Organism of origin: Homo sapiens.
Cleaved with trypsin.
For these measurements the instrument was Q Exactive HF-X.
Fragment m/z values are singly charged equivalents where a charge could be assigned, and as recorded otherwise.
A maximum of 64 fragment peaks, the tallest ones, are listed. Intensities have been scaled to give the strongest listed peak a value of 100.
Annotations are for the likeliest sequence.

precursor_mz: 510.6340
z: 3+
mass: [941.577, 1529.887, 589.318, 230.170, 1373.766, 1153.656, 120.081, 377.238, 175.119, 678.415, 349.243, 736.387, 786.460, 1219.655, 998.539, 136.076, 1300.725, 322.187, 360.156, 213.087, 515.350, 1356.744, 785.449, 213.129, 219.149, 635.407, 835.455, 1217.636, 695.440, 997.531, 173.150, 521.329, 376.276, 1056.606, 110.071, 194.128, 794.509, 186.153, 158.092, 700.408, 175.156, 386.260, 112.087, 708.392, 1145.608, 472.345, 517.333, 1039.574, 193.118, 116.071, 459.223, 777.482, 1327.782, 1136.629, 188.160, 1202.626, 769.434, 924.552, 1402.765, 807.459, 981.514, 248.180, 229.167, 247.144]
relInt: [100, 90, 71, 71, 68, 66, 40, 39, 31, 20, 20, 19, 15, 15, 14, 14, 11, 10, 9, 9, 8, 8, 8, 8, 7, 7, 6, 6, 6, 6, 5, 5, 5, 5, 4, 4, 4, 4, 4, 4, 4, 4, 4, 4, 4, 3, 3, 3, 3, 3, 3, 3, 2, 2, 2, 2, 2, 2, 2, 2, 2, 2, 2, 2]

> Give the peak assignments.
175.119 (y1 +R), 695.440 (y3 +YK(+229.16)), 794.509 (y4 +V), 941.577 (y5 +F), 1056.606 (y6 +D), 1153.656 (y7 +P), 377.238 (b1 +(+229.16)-F), 589.318 (b3 +PD), 736.387 (b4 +F), 835.455 (b5 +V), 158.092 (y1-17), 515.350 (y2-17), 678.415 (y3-17), 777.482 (y4-17), 924.552 (y5-17), 1039.574 (y6-17), 1136.629 (y7-17), 349.243 (a1), 708.392 (a4), 807.459 (a5), 1529.887 (parent), 213.087 (internal PD), 219.149 (internal FV-28), 247.144 (internal FV), 360.156 (internal PDF), 459.223 (internal PDFV), 521.329 (internal YK(+229.16)), 112.087 (immonium R-17), 120.081 (immonium F), 136.076 (immonium Y), 230.170 (tag ion)

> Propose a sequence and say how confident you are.
(+229.16)-FPDFVYK(+229.16)R (confidence 99%)

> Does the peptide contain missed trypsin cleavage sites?
1; cleavage was missed after K7.

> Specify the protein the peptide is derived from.
Dihydropyrimidinase-related protein 2 (DPYSL2, Q16555), residues 474 to 481 (other genes whose proteins hold it: 1).

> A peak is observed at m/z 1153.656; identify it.
At m/z 1153.656 the ion is y7, which denotes the last 7 residues (PDFVYKR), charge 1+.